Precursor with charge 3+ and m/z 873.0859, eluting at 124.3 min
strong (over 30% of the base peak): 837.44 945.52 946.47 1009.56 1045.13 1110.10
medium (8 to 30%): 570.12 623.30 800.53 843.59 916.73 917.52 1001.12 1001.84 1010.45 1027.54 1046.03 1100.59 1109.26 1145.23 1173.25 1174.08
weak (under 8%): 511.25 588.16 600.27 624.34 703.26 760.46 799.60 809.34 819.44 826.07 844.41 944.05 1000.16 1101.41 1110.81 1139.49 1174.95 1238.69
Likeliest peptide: AAEGAEAQGFSGLFAAYTDHPPPFR[+10.0083] (almost certain)
Monoisotopic mass: 2616.2273 Da
Precursor error: +3.3 ppm
Explained intensity: 46%
Bonds covered: 10 of 24
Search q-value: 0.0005
Protein match: Vacuolar protein sorting-associated protein 18 homolog (VPS18, Q9P253)
Residues: 235-259
Taxon: Homo sapiens
Precursor neutral mass: 2616.236 Da
Peak annotations:
623.30 y5
760.46 y6
1139.49 y9
843.59 y15 2+
916.73 y16 2+
945.52 y17 2+
1009.56 y18 2+
1045.13 y19 2+
1145.23 y21 2+
826.07 y23 3+
600.27 b7
1100.59 y20-H2O 2+
511.25 b6-H2O
624.34 y5 isotope

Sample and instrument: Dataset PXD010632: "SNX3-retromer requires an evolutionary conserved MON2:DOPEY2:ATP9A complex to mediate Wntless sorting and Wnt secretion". Species sampled: Homo sapiens. The study identifies interaction partners of the retromer-associated sorting nexin SNX3 in human cells to understand how SNX3-retromer sorts the Wnt chaperone Wntless. GFP, GFP-SNX3 and GFP-SNX12 expressing RPE-1 cells were SILAC-labelled, immunoisolated with GFP traps, pooled and analysed together in one multiplexed LC-MS/MS dataset. The sample: strain: RPE-1; material: cell lysate; extract: GFP nanotrap immunoprecipitation; silac channels: GFP (light), GFP-SNX3 (medium), GFP-SNX12 (heavy). The protein sample was treated with trypsin for digestion. The measurements used LTQ Orbitrap Velos as the mass spectrometer and CID for fragmentation. Fragment m/z values are accurate only to about 0.5.